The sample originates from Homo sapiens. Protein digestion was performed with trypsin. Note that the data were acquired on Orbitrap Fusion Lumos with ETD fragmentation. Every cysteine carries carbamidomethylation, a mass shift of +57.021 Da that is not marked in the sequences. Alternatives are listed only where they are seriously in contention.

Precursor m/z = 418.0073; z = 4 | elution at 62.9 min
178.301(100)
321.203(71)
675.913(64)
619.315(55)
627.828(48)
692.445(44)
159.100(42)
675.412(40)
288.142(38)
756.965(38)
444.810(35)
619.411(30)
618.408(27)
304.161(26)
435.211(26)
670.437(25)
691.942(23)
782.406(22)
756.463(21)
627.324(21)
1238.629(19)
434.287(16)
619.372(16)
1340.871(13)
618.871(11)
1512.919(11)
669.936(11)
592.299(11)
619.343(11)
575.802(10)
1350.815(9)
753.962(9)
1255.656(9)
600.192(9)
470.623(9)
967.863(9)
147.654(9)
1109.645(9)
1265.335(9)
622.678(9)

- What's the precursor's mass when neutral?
  That works out to 1668.000 Da: (m/z − 1.00728) × 4.

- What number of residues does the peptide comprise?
  13 residues long.

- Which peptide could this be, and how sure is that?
  - FRIKVVKHPIFER | firm

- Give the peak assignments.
  159.10 is z_1, 288.14 is z_2, 304.16 is y_2, 321.20 is c_2, 434.29 is c_3, 435.21 is z_3, 444.81 is c_7 2+, 618.41 is c_10 2+, 618.87 is z_10 2+, 619.37 is z_10 2+ M+1, 675.41 is z_11 2+, 675.91 is z_11 2+ M+1, 691.94 is c_11 2+, 756.46 is c_12 2+, 756.97 is c_12 2+ M+1, 782.41 is z_6, 1109.65 is z_9+H, 1350.82 is z_11+H

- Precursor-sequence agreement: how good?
  Against the calculated m/z of 418.0070, the error is +0.8 ppm.

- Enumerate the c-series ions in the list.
  c2, c3, c7, c10, c11 and c12.